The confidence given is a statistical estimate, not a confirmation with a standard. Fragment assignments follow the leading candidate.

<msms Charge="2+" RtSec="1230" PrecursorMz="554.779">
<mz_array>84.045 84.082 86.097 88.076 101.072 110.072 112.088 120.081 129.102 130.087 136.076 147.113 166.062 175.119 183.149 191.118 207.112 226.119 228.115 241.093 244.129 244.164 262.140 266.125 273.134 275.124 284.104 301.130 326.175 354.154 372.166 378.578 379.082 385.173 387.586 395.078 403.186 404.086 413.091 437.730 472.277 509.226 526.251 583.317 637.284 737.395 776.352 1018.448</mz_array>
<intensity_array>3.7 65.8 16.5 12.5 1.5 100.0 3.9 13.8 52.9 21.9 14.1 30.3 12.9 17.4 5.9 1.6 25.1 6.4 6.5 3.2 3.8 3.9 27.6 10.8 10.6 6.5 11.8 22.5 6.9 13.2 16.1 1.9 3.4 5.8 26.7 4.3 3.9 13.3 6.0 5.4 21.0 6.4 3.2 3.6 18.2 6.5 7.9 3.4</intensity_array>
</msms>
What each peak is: [(147.113, "y1"), (262.140, "y2"), (472.277, "y4"), (737.395, "y6"), (437.730, "y7++"), (372.166, "b3"), (509.226, "b4"), (637.284, "b5"), (129.102, "y1-H2O"), (130.087, "y1-NH3"), (244.129, "y2-H2O"), (354.154, "b3-H2O"), (207.112, "a2"), (226.119, "internal QP"), (266.125, "internal HQ"), (275.124, "internal HH"), (403.186, "internal HHQ"), (84.045, "imm Q-NH3"), (84.082, "imm K-NH3"), (86.097, "imm L/I"), (101.072, "imm Q"), (110.072, "imm H"), (120.081, "imm F")]
Sequence: SFHHQPIDK, 0.99
Explained intensity: 69%
Bond coverage: 6 of 8
Source protein: Gb|AAC79135.1 (T19K24.3, O48574)
Residues: 285-293
Neutral mass: 1107.543 Da

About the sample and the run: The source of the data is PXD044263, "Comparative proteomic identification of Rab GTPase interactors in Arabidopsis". The origin of the sample is Arabidopsis thaliana. Proteins were cut into peptides with trypsin. Recorded on Q Exactive.